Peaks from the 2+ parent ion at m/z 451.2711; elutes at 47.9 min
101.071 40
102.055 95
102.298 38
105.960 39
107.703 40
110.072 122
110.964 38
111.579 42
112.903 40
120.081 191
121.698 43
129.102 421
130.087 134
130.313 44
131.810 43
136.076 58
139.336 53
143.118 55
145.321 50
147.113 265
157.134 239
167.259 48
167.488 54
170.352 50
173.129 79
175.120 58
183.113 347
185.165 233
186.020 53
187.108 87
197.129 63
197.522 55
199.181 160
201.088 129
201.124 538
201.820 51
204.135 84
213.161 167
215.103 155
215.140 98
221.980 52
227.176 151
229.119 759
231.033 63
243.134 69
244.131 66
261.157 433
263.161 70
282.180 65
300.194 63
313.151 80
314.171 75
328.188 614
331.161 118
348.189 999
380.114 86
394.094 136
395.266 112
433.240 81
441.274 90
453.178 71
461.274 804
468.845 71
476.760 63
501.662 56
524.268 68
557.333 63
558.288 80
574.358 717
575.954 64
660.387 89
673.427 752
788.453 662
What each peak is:
- y1 +K, 147.113
- y2 +N, 261.157
- y3 +S, 348.189
- y4 +I, 461.274
- y5 +L, 574.358
- y6 +V, 673.427
- y7 +D, 788.453
- b2 +LD, 229.119
- b3 +V, 328.188
- b4 +L, 441.274
- y1-H2O, 129.102
- y1-NH3, 130.087
- y2-NH3, 244.131
- y3-NH3, 331.161
- y5-NH3, 557.333
- a2, 201.124
- a3, 300.194
- internal VL-CO, 185.165
- internal DV-CO, 187.108
- internal LI-CO, 199.181
- internal VL, 213.161
- internal DV, 215.103
- internal LI, 227.176
Candidates:
  LDVLISNK: firm, 99%
Modifications: none; Formula: C40H72N10O13; Mass error: -0.4 ppm; Bond coverage: 7 of 7; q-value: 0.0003; Protein match: histone deacetylase (PBANKA_1335400, A0A509AQW9)

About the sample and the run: The material is from Plasmodium berghei ANKA. Recorded for this sample: strain: ANKA. The proteins underwent trypsin digestion. The instrument used was Orbitrap Fusion Lumos.